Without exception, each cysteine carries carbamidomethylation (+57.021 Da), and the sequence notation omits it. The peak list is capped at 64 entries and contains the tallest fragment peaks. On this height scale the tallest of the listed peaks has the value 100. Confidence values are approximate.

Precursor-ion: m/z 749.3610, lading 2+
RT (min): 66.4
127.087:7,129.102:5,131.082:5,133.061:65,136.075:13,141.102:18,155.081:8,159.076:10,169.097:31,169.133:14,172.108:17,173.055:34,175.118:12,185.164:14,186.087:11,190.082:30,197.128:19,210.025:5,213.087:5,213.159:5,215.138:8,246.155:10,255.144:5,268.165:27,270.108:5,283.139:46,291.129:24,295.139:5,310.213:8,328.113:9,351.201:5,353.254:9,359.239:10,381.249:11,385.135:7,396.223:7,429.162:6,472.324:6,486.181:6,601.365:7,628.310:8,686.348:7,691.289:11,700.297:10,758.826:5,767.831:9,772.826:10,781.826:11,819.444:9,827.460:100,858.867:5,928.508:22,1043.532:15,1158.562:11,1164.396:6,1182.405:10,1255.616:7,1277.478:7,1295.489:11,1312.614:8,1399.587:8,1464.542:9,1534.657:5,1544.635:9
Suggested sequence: ANGPDDTPEEILAR - 0.99
PTMs: none
Elemental formula: C62H100N18O25
Calculated monoisotopic mass: 1496.7107 Da
Share of listed intensity explained: 29%
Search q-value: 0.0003
Peptide ends: one end was not made by the enzyme
Residues whose order the peaks leave open: A1-N2, P8-E9
Annotation: 175.118 -> y1, 186.087 -> b2, 246.155 -> y2, 270.108 -> internal-GPD, 328.113 -> internal-PDD, 359.239 -> y3, 385.135 -> internal-GPDD, 429.162 -> internal-PDDT, 472.324 -> y4, 601.365 -> y5, 628.310 -> y11++, 827.460 -> y7, 928.508 -> y8, 1043.532 -> y9, 1158.562 -> y10, 1255.616 -> y11

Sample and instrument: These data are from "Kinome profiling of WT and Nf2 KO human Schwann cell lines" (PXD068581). Sample origin: Homo sapiens. Kinome profiling of an immortalized human Schwann cell line (02.3 2lambda) comparing a control line with three NF2 knockout clones generated by CRISPR-Cas9, to find kinases altered by NF2 loss in schwannoma models. Kinases were enriched by multiplexed inhibitor beads and measured by LC-MS/MS. Experimental condition: strain: hTERT ipn02.3 2lambda Schwann cell line; material: cultured Schwann cells; genotype: NF2 knockout; clone: NF2 knockout clone 3; medium: DMEM with 10% fetal bovine serum; extract: multiplexed kinase inhibitor bead (MIB) enrichment. Proteolysis was carried out with trypsin. The measurements used Q Exactive HF as the mass spectrometer and HCD for fragmentation.